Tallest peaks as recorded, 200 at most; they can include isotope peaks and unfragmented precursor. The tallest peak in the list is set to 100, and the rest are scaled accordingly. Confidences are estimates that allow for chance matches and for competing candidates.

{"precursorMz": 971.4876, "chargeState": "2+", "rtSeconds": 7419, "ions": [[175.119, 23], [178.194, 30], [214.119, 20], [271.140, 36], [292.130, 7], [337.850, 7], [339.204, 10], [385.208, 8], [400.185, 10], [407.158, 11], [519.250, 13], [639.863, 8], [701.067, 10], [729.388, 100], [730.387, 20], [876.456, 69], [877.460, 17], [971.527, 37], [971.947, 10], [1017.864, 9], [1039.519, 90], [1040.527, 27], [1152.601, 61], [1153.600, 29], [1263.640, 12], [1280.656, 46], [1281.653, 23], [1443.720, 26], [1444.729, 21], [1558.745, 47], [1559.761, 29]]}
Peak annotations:
* 175.119 = y1
* 214.119 = b2
* 271.140 = b3
* 292.130 = int(YQ)
* 400.185 = int(NGID)
* 407.158 = int(DYQ)
* 519.250 = y4
* 729.388 = y6
* 730.387 = y6+i
* 876.456 = y7
* 877.460 = y7+i
* 1039.519 = y8
* 1040.527 = y8+i
* 1152.601 = y9
* 1153.600 = y9+i
* 1263.640 = y10-NH3
* 1280.656 = y10
* 1281.653 = y10+i
* 1443.720 = y11
* 1444.729 = y11+i
* 1558.745 = y12
* 1559.761 = y12+i
Suggested sequence: VNGIDYQLYFPITQDR
Confidence in the match: secure, 99%
Not ruled out: none
Modified residues: none; Monoisotopic mass: 1940.9632 Da; Intensity explained: 85%

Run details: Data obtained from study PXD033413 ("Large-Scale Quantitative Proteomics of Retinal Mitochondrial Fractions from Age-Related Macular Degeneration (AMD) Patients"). Species sampled: Homo sapiens. Recorded for this sample: material: retinal pigment epithelium, organelle-enriched fraction; clinical group: early AMD (Minnesota Grading System stage 2). Peptides were produced with trypsin as the protease. What were the spectra measured on? Orbitrap Fusion Lumos.